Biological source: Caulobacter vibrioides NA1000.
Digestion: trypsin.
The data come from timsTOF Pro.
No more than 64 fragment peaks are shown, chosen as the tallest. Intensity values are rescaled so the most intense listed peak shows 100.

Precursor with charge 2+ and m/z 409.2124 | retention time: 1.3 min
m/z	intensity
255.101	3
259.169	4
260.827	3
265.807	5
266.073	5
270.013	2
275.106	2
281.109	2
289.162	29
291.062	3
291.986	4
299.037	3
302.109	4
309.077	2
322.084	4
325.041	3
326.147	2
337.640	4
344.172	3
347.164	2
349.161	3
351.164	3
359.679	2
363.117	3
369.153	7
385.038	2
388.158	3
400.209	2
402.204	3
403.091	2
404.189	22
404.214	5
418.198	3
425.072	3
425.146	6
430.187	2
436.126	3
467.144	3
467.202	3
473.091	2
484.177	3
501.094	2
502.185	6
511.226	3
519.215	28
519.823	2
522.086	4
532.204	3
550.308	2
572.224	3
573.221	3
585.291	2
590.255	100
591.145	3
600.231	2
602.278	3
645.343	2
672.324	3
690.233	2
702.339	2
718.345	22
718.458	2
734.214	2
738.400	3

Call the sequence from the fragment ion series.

The precursor at m/z 409.2124 with charge 2+ has a neutral mass of 816.410 Da.

y series (read from the C-terminus; start 19.018, water plus a proton):
y2 289.162: +270.144 = possibly N + R (order not shown)
y3 404.189: +115.027 = D
y4 519.215: +115.026 = D
y5 590.255: +71.040 = A
y6 718.345: +128.090 = K
What is left from the last y ion to MH+: 99.07 = V

These singly charged ions give only part of the sequence: VKADD[270.144].

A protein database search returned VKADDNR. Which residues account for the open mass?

270.144: NR, 270.144 by calculation
Calculated mass 816.409 Da; observed 816.410 Da.

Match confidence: high
Labelled peaks: 289.16 is y2 | 351.16 is y6-17(2+) | 359.68 is y6(2+) | 400.21 is prec-18(2+) | 404.19 is y3 | 502.19 is y4-17 | 519.22 is y4 | 573.22 is y5-17 | 590.26 is y5 | 718.35 is y6